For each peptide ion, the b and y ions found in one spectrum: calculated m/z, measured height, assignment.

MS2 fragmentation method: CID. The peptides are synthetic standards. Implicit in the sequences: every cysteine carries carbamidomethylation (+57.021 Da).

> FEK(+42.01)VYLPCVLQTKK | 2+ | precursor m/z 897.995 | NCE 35
277.118 2 b2
376.255 3 y3
447.224 31 b3
487.279 2 y8^2
504.314 2 y4
543.821 4 y9^2
546.292 11 b4
617.398 5 y5
625.352 1 y10^2
709.356 9 b5
710.371 5 b11^2
716.466 2 y6
759.939 13 y12^2
760.895 13 b12^2
822.440 18 b6
824.942 2 b13^2
876.497 3 y7
973.550 100 y8
1086.634 32 y9
1178.591 2 b9
1249.697 52 y10
1291.676 2 b10
1348.766 15 y11
1419.734 1 b11
1518.871 1 y12
1520.782 1 b12

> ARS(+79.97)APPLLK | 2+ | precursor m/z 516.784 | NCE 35
147.113 7 y1
228.146 18 b2
233.594 4 b4^2
260.197 41 y2
282.121 18 b5^2
330.647 7 b6^2
373.281 12 y3
387.189 3 b7^2
395.144 77 b3
403.215 1 y7^2
443.731 2 b8^2
466.181 8 b4
470.334 22 y4
481.265 7 y8^2
563.234 6 b5
567.386 100 y5
638.424 63 y6
660.286 3 b6
773.371 81 b7
805.422 15 y7
886.455 82 b8

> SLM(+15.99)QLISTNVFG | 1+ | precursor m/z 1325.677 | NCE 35
589.301 4 b5
702.385 15 b6
737.383 2 y7
789.417 3 b7
890.465 5 b8
978.525 1 y9
1004.508 8 b9
1103.577 100 b10
1125.561 2 y10
1250.645 35 b11

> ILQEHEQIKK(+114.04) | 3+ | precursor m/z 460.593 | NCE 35
227.175 20 b2
261.156 4 y1
311.171 1 b5^2
315.700 2 y4^2
355.234 4 b3
375.693 1 b6^2
380.222 1 y5^2
389.251 4 y2
439.722 8 b7^2
448.751 19 y6^2
484.277 2 b4
496.264 1 b8^2
502.335 6 y3
513.272 14 y7^2
560.311 7 b9^2
577.302 100 y8^2
621.336 2 b5
630.393 2 y4
633.844 83 y9^2
759.436 1 y5

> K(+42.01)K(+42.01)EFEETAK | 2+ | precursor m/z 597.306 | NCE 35
218.150 4 y2
319.198 14 y3
341.218 2 b2
448.240 21 y4
470.261 18 b3
488.735 2 b7^2
512.253 2 y8^2
577.283 16 y5
617.329 5 b4
724.351 50 y6
746.372 12 b5
853.394 100 y7
875.415 5 b6
976.462 2 b7
1047.499 5 b8

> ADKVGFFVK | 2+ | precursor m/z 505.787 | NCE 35
147.113 5 y1
187.071 2 b2
246.181 5 y2
270.663 1 y4^2
315.166 9 b3
348.708 2 y6^2
383.200 1 b7^2
393.250 9 y3
412.755 100 y7^2
414.235 40 b4
432.734 2 b8^2
470.269 30 y8^2
471.256 7 b5
540.318 5 y4
597.340 92 y5
618.325 5 b6
696.408 78 y6
765.393 7 b7
824.503 9 y7
864.461 34 b8

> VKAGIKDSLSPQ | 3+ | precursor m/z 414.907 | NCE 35
147.076 6 y1
228.171 4 b2
244.129 48 y2
299.208 2 b3
331.161 8 y3
356.721 4 b7^2
400.237 4 b8^2
444.245 2 y4
456.779 20 b9^2
469.313 7 b5
500.295 100 b10^2
508.275 2 y10^2
531.277 6 y5
548.822 29 b11^2
572.322 2 y11^2

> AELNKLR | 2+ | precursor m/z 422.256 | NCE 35
175.119 11 y1
201.087 36 b2
265.674 3 y4^2
288.203 20 y2
314.171 11 b3
322.216 100 y5^2
386.737 27 y6^2
416.298 58 y3
428.214 2 b4
530.341 50 y4
556.309 3 b5
643.425 70 y5
669.393 8 b6
772.468 2 y6